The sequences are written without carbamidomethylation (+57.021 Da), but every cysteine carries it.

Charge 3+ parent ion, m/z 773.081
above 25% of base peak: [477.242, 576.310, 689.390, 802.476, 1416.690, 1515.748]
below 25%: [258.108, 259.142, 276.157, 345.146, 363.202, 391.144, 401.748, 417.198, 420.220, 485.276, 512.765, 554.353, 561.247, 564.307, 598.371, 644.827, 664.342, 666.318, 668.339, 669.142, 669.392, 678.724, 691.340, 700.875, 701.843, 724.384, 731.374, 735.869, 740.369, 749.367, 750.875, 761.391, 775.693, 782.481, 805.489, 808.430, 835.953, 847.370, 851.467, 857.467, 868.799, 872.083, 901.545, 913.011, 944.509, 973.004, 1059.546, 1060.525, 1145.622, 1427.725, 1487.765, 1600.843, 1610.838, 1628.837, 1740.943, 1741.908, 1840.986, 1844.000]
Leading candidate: ALKDAGLSTSDIDEVILVGGSTR
Certainty: high, 99%
Other possibilities: -
PTMs: none; Molecular formula: C98H169N27O37; Theoretical neutral mass: 2316.2173 Da; Protein: Chaperone protein DnaK (dnaK, A5FGL1); Species: Flavobacterium johnsoniae
Peak identities:
- 259.142: y2-NH3
- 363.202: y3
- 391.144: internal STSD
- 401.748: y8²⁺
- 417.198: internal TSDI
- 420.220: y4
- 477.242: y5
- 564.307: y11-H2O²⁺
- 576.310: y6
- 669.392: b7
- 689.390: y7
- 749.367: b15-H2O²⁺
- 802.476: y8
- 857.467: b9
- 901.545: y9
- 944.509: b10
- 1059.546: b11
- 1145.622: y11
- 1416.690: b14
- 1487.765: a15
- 1515.748: b15
- 1600.843: a16
- 1610.838: b16-H2O
- 1628.837: b16
- 1741.908: b17
- 1840.986: b18

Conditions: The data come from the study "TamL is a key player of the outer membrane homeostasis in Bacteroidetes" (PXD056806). Biological source: Flavobacterium johnsoniae. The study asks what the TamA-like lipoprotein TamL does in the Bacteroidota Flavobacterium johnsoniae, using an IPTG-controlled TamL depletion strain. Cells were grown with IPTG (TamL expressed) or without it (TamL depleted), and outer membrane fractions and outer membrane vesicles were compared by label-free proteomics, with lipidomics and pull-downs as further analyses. Conditions of this sample: medium: CYE medium. The digesting enzyme was trypsin. The data come from timsTOF Pro.